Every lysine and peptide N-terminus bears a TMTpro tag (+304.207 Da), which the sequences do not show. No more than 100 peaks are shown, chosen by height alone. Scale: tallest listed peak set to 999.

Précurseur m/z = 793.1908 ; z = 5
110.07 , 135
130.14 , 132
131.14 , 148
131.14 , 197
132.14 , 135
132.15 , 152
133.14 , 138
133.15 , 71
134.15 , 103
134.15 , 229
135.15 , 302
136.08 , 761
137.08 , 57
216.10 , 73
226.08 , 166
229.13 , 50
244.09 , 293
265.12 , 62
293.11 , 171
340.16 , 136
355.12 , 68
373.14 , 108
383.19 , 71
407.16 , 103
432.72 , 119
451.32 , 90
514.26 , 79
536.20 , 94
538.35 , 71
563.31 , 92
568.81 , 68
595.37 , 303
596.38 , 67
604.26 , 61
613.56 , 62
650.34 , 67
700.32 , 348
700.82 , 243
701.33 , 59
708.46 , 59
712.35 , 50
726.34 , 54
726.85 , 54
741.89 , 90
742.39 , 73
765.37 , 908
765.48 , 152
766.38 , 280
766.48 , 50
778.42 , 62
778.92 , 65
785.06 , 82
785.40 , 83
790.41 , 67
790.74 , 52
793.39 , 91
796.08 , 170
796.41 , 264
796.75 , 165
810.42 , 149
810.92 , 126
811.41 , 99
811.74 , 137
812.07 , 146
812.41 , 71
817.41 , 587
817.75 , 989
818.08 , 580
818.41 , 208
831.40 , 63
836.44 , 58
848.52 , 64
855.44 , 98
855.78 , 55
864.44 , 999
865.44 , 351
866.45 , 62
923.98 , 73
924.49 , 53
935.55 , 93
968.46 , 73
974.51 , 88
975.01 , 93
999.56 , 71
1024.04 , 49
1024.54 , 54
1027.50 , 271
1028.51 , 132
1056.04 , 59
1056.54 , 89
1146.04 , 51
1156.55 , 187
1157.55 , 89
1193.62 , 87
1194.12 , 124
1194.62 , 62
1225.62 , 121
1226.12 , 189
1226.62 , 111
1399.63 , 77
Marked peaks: 864.44 b6+ | 817.75 y20+++ iso1 | 765.37 b5+ | 136.08 Imm-Y | 817.41 y20+++ | 818.08 y20+++ iso2 | 865.44 b6+ iso1 | 595.37 y3+ | 135.15 reporter | 244.09 int EN | 766.38 b5+ iso1 | 1027.50 b7+ | 134.15 reporter | 818.41 y20+++ iso3 | 131.14 reporter | 1226.12 y20++ iso1 | 1156.55 b8+ | 293.11 int YE | 226.08 int EN-H2O | 765.48 y5+ | 132.15 reporter | 810.42 y12++ | 131.14 reporter | 133.14 reporter | 340.16 int PGGQ | 110.07 Imm-H | 132.14 reporter | 130.14 reporter | 1028.51 b7+ iso1 | 810.92 y12++ iso1 | 1194.12 y20-CH4SO++ iso1 | 1225.62 y20++ | 1226.62 y20++ iso2 | 373.14 int ENE | 407.16 int YEN | 134.15 reporter | 536.20 int YENE | 935.55 y7-CH4SO+ | 975.01 y15++ iso1 | 563.31 b3+ | 741.89 y11++ | 451.32 y1+ | 1056.54 y16++ iso1 | 1157.55 b8+ iso1 | 974.51 y15++ | 1193.62 y20-CH4SO++ | 785.40 y19+++ iso1 | 785.06 y19+++ | 1399.63 b10+ | 923.98 y14++ | 742.39 y11++ iso1 | 216.10 int TN | 538.35 y2+ | 133.15 reporter | 999.56 y7+ | 355.12 int ENE-H2O | 568.81 y8++ | 596.38 y3+ iso1 | 650.34 b4+ | 778.92 y12-CH4SO++ iso1 | 848.52 y6-CH4SO+ | 778.42 y12-CH4SO++ | 1194.62 y20-CH4SO++ iso2 | 866.45 b6+ iso2 | 265.12 int YT | 1056.04 y16++ | 708.46 y4+ | 836.44 a6+ | 137.08 Imm-Y iso1 | 1024.54 y16-CH4SO++ iso1 | 924.49 y14++ iso1 | 766.48 y5+ iso1 | 1024.04 y16-CH4SO++
Matches:
  SGNSDVYENEIPGGQYTNLHFQAHSM(ox)GLGSK (99%)
PTMs: oxidation on M26
Calculated monoisotopic mass: 3960.9198 Da
Mass error: -0.5 ppm
Explained intensity: 82%
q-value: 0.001
Precursor neutral mass: 3960.918 Da
Residues the ladder does not order: S1-N3, N9-E10, G13-Q15, N18-L19, F21-A23, S25-M26

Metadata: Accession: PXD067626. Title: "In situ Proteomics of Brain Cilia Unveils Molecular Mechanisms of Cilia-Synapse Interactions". Sample organism: Mus musculus. Experimental condition: extract: streptavidin-enriched biotinylated proteins; fraction: fraction 4. The enzyme used for digestion was trypsin. The data were collected using HCD fragmentation.